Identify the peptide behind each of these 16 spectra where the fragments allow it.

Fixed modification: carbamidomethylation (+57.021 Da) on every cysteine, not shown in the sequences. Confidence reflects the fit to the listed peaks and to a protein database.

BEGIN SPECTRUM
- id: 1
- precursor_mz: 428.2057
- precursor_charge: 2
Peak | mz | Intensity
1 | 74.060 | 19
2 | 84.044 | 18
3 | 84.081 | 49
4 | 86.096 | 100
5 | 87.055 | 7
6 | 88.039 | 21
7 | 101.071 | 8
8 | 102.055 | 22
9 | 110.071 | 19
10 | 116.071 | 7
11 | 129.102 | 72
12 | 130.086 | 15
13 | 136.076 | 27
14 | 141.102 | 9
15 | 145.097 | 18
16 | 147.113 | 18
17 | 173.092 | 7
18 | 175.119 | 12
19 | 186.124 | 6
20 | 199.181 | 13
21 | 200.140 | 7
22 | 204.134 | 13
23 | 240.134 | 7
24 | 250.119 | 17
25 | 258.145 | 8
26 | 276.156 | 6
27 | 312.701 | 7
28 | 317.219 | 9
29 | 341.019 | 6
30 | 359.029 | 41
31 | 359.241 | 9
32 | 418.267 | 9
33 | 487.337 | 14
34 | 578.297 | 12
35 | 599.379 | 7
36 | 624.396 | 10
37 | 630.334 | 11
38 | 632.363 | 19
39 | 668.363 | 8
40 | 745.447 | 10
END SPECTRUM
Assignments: {"y1 +K": 147.113, "y3 +GI": 317.219, "b2 +KE": 258.145, "y1-H2O": 129.102, "y1-NH3": 130.086, "b2-H2O": 240.134, "imm(E-H2O)": 84.044, "imm(K-NH3)": 84.081, "imm(L/I)": 86.096, "imm(N)": 87.055, "imm(E)": 102.055}
Peptide call: KES(+79.97)NGIK
Confidence: very likely
Formula: C32H59N10O15P
Calculated mass: 854.3899 Da
Precursor neutral mass: 854.397 Da

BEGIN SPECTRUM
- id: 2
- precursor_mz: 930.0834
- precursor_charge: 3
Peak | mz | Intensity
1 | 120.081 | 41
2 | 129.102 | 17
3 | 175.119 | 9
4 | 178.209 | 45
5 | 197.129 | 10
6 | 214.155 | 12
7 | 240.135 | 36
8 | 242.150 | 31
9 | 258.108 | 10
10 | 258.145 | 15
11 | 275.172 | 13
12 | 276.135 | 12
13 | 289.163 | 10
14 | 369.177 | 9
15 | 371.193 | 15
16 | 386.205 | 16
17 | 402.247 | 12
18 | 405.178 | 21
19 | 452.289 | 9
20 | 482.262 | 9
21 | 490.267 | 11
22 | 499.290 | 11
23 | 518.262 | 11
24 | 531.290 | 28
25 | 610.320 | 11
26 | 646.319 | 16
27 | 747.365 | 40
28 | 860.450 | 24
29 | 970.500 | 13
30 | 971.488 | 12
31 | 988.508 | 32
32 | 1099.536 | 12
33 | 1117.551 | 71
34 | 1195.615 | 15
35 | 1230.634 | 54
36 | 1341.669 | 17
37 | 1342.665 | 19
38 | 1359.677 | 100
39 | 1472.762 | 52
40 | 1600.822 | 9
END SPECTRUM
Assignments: {"y1 +R": 175.119, "y2 +N": 289.163, "y3 +I": 402.247, "y4 +E": 531.290, "y5 +D": 646.319, "y6 +T": 747.365, "y7 +L": 860.450, "y8 +Q": 988.508, "y9 +E": 1117.551, "y10 +I": 1230.634, "y11 +E": 1359.677, "y12 +I": 1472.762, "y13 +Q": 1600.822, "y8-H2O": 970.500, "y8-NH3": 971.488, "y9-H2O": 1099.536, "y11-H2O": 1341.669, "IQ-CO internal": 214.155, "IQ internal": 242.150, "EQ internal": 258.108, "QIE internal": 371.193, "y11-H2O 13C": 1342.665}
Peptide call: (+42.01)-TYSDADRGS(+79.97)IQIEIEQLTDEINR
Confidence: toss-up
Other contenders: (+42.01)-TYS(+79.97)DADRGSIQIEIEQLTDEINR - long shot; (+42.01)-T(+79.97)YSDADRGSIQIEIEQLTDEINR - long shot; (+42.01)-TY(+79.97)SDADRGSIQIEIEQLTDEINR - long shot
Positional isomers that this scan does not fully resolve.
Precursor neutral mass: 2787.228 Da

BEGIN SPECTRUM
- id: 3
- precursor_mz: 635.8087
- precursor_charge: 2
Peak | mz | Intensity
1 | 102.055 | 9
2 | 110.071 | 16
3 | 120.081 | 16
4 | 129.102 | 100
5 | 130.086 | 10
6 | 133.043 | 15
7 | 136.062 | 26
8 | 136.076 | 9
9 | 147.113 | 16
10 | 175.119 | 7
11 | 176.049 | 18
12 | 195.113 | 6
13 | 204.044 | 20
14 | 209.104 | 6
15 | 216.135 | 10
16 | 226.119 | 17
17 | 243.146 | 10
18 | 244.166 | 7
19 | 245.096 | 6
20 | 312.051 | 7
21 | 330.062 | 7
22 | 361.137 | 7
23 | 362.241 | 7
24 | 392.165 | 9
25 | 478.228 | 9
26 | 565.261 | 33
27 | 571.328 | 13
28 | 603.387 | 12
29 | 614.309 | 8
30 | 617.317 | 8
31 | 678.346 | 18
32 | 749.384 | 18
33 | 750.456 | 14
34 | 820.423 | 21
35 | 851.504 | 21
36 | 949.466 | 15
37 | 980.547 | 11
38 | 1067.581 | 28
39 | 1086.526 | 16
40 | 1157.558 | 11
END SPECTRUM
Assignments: none
Peptide call: unassigned
Precursor neutral mass: 1269.603 Da

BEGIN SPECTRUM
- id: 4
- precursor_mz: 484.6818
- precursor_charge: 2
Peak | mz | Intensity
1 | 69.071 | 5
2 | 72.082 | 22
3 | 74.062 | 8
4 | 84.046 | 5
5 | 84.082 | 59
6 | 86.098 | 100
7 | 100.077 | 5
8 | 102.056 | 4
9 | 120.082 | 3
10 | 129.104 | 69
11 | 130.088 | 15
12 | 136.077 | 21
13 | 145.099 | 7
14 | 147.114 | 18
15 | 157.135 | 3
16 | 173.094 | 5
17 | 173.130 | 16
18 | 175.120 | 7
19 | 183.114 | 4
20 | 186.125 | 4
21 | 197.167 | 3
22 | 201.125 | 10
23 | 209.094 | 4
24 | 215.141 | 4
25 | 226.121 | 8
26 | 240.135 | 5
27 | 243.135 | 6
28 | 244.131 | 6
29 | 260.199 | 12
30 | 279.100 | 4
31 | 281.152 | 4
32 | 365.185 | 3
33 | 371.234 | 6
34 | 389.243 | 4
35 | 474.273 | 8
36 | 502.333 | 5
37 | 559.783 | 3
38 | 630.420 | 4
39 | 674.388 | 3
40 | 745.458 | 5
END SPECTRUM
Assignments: {"y1 +K": 147.114, "y2 +I": 260.199, "b2 +KD": 244.131, "y1-H2O": 129.104, "y1-NH3": 130.088, "b2-H2O": 226.121, "imm(K-NH3)": 84.082, "imm(L/I)": 86.098}
Peptide call: KDS(+79.97)T(+79.97)DIK with an M+2 precursor
Confidence: near certain
Formula: C33H61N9O20P2
Calculated mass: 965.3508 Da
Precursor neutral mass: 967.349 Da (M+2 peak)

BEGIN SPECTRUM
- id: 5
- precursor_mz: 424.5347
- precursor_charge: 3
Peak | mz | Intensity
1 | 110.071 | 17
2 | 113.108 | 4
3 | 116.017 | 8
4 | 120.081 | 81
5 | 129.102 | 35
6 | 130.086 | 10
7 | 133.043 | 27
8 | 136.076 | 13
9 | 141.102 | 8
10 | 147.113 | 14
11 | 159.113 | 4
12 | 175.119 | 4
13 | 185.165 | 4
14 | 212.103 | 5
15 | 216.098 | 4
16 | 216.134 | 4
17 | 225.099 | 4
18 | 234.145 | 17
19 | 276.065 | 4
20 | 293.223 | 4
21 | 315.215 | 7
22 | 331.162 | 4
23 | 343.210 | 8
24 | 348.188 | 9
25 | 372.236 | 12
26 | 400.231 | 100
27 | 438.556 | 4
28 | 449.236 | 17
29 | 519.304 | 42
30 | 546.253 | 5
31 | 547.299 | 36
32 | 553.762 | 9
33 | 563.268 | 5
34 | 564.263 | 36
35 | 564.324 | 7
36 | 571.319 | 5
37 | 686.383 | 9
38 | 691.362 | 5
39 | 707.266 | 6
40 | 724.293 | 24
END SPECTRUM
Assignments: none
Peptide call: no confident match
Precursor neutral mass: 1270.582 Da

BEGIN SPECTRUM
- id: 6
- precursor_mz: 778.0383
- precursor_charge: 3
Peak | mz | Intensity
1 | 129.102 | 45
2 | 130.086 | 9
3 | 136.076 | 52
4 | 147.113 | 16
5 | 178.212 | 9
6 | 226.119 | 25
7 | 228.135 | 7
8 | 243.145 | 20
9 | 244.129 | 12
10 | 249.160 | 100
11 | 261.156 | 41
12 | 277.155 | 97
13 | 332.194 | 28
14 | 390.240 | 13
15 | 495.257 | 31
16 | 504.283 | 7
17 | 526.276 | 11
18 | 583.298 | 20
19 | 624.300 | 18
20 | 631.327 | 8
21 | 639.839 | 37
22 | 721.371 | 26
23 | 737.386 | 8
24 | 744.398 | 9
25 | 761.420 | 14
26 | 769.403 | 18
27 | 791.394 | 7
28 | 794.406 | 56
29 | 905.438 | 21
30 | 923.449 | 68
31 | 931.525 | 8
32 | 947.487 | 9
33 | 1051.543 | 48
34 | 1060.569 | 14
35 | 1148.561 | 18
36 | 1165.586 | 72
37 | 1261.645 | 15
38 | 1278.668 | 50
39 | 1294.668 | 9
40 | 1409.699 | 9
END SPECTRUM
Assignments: {"y1 +K": 147.113, "y2 +N": 261.156, "y3 +A": 332.194, "y4 +Y": 495.257, "y5 +E": 624.300, "y6 +L": 737.386, "y7 +G": 794.406, "y8 +E": 923.449, "y9 +K": 1051.543, "y9++": 526.276, "y10 +N": 1165.586, "y10++": 583.298, "y11 +L": 1278.668, "y11++": 639.839, "y12++ +Y": 721.371, "y1-H2O": 129.102, "y1-NH3": 130.086, "y2-H2O": 243.145, "y2-NH3": 244.129, "y8-H2O": 905.438, "y10-NH3": 1148.561, "y11-NH3": 1261.645, "y11-NH3++": 631.327, "y13-NH3++": 769.403, "LN internal": 228.135, "LY-CO internal": 249.160, "LY internal": 277.155, "LYL internal": 390.240, "LYLN internal": 504.283, "imm(Y)": 136.076}
Peptide call: S(+79.97)GT(+79.97)EIKLYLNKEGLEYANK with an M+2 precursor
Confidence: very likely
Formula: C97H158N24O38P2
Calculated mass: 2329.0644 Da
Precursor neutral mass: 2331.093 Da (M+2 peak)

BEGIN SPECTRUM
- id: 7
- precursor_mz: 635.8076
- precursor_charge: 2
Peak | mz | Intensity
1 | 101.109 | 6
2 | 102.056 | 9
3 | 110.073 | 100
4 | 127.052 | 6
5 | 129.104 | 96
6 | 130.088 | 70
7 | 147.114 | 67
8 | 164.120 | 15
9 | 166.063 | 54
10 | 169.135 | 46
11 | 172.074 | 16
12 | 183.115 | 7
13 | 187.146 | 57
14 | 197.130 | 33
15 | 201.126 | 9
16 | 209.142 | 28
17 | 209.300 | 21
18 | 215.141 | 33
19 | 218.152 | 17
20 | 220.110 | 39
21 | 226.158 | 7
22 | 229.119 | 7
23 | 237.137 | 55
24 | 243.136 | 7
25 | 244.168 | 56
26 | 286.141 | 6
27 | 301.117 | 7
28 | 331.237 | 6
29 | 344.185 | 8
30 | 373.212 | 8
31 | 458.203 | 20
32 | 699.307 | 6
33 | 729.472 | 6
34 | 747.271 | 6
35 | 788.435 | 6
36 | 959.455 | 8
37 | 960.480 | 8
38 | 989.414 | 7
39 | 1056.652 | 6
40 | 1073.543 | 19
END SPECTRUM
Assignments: {"y1 +K": 147.114, "y2 +A": 218.152, "y3 +L": 331.237, "y6 +NSS(+79.97)": 699.307, "y1-H2O": 129.104, "y1-NH3": 130.088, "y2-NH3": 201.126, "a1": 101.109}
Peptide call: KNSKNNSS(+79.97)LAK
Confidence: toss-up
Other contenders: KNSKNNS(+79.97)SLAK - long shot; KNS(+79.97)KNNSSLAK - long shot
Positional isomers that this scan does not fully resolve.
Precursor neutral mass: 1269.601 Da

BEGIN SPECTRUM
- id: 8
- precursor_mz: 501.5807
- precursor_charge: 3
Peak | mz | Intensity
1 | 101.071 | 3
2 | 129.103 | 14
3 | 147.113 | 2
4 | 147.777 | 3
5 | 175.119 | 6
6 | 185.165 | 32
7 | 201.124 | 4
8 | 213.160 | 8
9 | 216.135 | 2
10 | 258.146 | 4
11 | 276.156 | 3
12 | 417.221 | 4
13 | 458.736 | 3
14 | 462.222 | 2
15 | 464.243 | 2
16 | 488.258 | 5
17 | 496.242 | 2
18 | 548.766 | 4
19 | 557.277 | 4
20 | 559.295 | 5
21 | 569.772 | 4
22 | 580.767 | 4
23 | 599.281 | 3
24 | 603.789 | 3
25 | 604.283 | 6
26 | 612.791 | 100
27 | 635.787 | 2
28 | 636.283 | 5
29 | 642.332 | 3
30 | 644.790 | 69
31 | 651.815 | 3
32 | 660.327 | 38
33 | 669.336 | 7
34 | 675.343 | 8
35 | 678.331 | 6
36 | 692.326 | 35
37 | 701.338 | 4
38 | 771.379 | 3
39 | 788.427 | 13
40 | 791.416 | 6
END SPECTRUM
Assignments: none
Peptide call: none found
Precursor neutral mass: 1501.720 Da

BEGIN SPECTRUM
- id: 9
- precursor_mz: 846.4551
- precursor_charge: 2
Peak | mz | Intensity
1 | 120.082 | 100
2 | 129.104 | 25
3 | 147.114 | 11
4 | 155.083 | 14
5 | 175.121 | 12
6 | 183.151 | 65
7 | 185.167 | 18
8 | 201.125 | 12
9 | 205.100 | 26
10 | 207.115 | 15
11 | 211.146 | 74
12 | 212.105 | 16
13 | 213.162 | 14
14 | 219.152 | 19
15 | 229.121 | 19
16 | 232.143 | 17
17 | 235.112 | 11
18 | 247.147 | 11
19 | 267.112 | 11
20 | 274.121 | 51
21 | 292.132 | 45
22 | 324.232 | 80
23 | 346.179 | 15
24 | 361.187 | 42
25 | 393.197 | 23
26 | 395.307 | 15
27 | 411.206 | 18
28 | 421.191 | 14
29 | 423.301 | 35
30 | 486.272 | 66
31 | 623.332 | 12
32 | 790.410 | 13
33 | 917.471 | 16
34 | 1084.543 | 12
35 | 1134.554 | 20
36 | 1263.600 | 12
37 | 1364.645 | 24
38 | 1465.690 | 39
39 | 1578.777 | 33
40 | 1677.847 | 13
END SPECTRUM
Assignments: none
Peptide call: unassigned
Precursor neutral mass: 1690.896 Da

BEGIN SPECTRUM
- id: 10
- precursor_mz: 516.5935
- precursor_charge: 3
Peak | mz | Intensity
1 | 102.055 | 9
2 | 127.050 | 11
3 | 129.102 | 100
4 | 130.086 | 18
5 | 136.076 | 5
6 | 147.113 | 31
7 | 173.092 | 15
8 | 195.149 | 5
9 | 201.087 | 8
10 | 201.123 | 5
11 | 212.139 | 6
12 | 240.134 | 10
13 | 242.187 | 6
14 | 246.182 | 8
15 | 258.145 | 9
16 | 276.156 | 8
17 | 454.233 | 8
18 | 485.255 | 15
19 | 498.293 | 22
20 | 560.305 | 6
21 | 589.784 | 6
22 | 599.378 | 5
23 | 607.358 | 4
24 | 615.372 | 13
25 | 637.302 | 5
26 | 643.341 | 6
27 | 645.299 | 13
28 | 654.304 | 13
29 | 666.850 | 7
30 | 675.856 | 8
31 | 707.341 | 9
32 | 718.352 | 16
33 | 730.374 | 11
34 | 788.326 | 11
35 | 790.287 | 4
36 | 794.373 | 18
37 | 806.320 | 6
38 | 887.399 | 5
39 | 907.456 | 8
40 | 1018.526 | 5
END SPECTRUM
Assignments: none
Peptide call: unassigned
Precursor neutral mass: 1546.759 Da

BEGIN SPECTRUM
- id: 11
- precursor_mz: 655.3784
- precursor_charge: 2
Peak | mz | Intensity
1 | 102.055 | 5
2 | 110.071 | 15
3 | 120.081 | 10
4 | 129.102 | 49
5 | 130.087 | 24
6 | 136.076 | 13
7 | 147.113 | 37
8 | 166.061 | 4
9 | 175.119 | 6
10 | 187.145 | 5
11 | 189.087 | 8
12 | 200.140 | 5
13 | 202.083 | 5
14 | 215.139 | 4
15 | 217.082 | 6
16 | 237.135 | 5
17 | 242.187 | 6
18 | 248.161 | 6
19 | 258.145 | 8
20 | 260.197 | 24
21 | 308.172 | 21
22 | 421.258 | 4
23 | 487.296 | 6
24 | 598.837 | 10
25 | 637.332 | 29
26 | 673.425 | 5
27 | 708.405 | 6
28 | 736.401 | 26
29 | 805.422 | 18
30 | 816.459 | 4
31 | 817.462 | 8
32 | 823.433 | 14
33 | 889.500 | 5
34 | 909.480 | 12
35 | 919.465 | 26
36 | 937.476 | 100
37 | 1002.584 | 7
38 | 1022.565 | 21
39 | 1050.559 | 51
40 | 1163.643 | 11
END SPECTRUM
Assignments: none
Peptide call: unassigned
Precursor neutral mass: 1308.742 Da

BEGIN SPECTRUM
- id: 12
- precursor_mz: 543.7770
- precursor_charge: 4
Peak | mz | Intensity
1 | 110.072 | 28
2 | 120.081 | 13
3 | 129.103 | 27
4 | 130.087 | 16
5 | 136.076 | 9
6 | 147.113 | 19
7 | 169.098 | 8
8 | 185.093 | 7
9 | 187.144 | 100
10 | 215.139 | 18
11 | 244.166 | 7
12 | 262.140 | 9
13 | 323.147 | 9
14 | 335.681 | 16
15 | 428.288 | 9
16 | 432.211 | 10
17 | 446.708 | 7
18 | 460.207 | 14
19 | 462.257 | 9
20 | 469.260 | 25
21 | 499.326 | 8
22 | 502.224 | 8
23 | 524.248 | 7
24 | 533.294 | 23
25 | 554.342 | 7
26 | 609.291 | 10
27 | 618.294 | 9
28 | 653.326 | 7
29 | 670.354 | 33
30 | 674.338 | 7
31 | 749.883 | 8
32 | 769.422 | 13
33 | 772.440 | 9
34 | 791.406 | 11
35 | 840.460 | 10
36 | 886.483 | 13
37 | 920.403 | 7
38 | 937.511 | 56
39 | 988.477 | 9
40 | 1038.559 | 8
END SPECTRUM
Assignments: none
Peptide call: no reliable match
Precursor neutral mass: 2171.079 Da

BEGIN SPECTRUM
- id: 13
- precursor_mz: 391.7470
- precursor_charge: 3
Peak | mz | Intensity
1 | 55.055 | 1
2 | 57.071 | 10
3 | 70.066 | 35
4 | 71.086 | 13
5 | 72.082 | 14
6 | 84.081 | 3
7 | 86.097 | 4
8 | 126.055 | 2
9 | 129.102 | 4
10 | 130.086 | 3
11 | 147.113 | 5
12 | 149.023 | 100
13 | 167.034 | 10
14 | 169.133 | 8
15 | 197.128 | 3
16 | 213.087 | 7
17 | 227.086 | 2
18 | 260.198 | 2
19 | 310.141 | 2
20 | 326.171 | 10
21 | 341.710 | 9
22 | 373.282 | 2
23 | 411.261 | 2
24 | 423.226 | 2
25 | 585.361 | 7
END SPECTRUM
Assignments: none
Peptide call: no confident match
Precursor neutral mass: 1172.219 Da

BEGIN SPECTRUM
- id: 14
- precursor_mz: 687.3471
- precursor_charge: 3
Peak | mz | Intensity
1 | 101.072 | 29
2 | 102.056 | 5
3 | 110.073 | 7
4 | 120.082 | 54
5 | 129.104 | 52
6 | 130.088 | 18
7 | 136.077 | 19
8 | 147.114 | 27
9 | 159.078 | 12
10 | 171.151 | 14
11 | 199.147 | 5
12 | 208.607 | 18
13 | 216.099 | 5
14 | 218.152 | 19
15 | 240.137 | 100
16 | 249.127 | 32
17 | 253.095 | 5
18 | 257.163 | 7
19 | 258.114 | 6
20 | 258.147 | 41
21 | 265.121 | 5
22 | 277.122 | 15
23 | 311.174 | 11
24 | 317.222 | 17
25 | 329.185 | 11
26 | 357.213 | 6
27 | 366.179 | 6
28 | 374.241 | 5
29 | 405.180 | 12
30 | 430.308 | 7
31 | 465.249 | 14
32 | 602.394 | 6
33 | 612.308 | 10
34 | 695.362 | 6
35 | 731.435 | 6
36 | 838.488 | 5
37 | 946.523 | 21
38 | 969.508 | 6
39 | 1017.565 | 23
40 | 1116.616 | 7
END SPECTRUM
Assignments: none
Peptide call: none found
Precursor neutral mass: 2059.019 Da

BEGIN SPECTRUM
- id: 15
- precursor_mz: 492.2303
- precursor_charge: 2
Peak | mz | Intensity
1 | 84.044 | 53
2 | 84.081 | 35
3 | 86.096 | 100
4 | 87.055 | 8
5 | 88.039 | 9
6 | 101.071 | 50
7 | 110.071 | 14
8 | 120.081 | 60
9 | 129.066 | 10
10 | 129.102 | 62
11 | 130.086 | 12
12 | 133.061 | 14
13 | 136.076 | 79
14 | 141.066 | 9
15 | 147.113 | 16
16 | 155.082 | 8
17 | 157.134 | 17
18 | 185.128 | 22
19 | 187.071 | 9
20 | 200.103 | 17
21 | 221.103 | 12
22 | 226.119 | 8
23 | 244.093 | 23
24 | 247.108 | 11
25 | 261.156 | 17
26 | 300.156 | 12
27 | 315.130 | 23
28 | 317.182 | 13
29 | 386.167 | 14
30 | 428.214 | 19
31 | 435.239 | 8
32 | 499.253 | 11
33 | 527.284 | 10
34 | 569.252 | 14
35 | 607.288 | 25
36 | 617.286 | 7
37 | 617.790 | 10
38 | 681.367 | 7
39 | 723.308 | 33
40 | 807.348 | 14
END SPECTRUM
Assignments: {"y1 +K": 147.113, "y2 +N": 261.156, "b7": 723.308, "y1-H2O": 129.102, "y1-NH3": 130.086, "b2-H3PO4": 155.082, "b3-H3PO4": 226.119, "imm(Q-NH3)": 84.044, "imm(K-NH3)": 84.081, "imm(L/I)": 86.096, "imm(N)": 87.055, "imm(Q)": 101.071}
Peptide call: AT(+79.97)AALQSNK
Confidence: likely
Other contenders: ATAALQS(+79.97)NK - long shot
Positional isomers that this scan does not fully resolve.
Precursor neutral mass: 982.446 Da

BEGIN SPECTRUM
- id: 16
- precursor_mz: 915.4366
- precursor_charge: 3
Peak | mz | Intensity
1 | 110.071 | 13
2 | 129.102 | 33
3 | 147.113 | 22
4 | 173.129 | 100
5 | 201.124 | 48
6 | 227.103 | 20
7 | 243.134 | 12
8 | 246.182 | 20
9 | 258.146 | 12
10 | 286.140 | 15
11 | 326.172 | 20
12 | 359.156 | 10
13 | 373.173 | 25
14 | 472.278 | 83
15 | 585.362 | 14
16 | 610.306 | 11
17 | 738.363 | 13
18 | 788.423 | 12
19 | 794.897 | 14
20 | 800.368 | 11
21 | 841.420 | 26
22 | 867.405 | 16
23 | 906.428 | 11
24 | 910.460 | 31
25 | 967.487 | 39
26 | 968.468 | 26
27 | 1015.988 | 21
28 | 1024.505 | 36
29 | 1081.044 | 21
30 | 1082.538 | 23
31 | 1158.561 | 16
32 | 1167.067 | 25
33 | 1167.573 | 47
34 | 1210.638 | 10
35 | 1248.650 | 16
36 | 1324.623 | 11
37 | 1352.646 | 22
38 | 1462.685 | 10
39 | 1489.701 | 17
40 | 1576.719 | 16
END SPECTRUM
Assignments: none
Peptide call: unknown
Precursor neutral mass: 2743.288 Da

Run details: Origin (species): Borreliella burgdorferi. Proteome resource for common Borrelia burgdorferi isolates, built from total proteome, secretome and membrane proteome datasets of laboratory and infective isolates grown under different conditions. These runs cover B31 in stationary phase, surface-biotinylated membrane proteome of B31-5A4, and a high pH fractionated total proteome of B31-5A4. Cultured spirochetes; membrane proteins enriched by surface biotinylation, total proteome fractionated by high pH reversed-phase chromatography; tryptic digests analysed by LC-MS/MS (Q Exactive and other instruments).